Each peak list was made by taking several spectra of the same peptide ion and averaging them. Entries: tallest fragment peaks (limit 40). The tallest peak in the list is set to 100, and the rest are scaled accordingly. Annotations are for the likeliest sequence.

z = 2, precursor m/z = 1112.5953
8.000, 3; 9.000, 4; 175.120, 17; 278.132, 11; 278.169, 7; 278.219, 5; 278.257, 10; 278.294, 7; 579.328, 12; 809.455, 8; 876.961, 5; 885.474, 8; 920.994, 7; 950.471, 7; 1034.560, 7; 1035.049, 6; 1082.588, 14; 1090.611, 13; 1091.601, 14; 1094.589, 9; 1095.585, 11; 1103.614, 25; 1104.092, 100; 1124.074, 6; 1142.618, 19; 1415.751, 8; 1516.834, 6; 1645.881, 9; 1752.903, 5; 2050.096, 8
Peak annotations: y1 = 175.120 | y4 = 579.328 | b8 = 809.455 | y14-NH3++ = 876.961 | y14++ = 885.474 | y15++ = 920.994 | precursor-NH3++ = 1104.092 | y11 = 1415.751 | b14 = 1516.834 | b15 = 1645.881 | y14-NH3 = 1752.903 | b18 = 2050.096
Best hit: IGVNAPKEVSVHREEIYQR - 0.90
Backbone bonds with an ion: 6 of 18 | Protein: Carbon storage regulator (csrA, P69913) | Organism: Escherichia coli | Order not fixed by the main ion series: I1-N4, P6-E8, V9-E14, I16-Q18

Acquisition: The sample was sourced from Escherichia coli. These are HCD spectra.